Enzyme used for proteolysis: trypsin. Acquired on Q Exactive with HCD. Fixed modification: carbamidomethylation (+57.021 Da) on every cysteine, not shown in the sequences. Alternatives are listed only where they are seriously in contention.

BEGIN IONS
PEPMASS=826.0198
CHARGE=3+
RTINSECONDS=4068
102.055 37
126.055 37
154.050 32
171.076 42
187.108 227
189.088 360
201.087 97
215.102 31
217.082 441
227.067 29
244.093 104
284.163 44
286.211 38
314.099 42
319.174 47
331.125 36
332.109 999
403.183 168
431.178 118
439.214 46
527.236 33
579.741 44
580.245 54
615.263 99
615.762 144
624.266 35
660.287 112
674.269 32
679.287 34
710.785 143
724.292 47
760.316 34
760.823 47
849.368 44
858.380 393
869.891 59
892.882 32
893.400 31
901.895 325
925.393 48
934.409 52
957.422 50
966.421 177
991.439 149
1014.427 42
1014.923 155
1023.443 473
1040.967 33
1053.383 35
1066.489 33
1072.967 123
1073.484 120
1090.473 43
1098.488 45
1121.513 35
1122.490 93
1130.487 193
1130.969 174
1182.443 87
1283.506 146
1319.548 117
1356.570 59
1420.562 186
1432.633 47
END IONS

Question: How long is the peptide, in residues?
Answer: Its length is 22 residues.

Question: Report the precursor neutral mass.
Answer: With 1.00728 as the proton mass, (m/z − 1.00728) × 3 = 2475.038 Da.

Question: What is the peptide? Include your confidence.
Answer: SEDVNESPVVHTEEAEM[+15.9949]EESGR
Assignment confidence: 99%

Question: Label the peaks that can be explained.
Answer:
  319.17 y3
  724.29 y6
  1182.44 y10
  1283.51 y11
  1420.56 y12
  710.79 y12²⁺
  760.32 y13²⁺
  858.38 y15²⁺
  901.90 y16²⁺
  966.42 y17²⁺
  1023.44 y18²⁺
  1072.97 y19²⁺
  1130.49 y20²⁺
  217.08 b2
  332.11 b3
  431.18 b4
  674.27 b6
  957.42 b9
  1014.92 b18²⁺
  1356.57 y12-CH4SO
  849.37 y15-H2O²⁺
  892.88 y16-H2O²⁺
  991.44 y18-CH4SO²⁺
  1014.43 y18-H2O²⁺
  1098.49 y20-CH4SO²⁺
  314.10 b3-H2O
  189.09 a2
  403.18 a4
  187.11 DV-CO internal
  201.09 EA internal
  215.10 DV internal
  244.09 NE internal
  284.16 SPV internal
  331.13 NES internal
  102.06 immonium E
  760.82 y13²⁺ M+1

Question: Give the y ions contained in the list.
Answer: y3, y6, y10, y11, y12, y13, y15, y16, y17, y18, y19 and y20.

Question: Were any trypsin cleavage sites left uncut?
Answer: It has none.

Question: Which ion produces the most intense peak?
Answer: The peak at m/z 332.109 belongs to b3, i.e. the first 3 residues (SED), charge 1+.

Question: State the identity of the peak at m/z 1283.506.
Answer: The ion y11 accounts for m/z 1283.506: the last 11 residues (TEEAEMEESGR), charge 1+.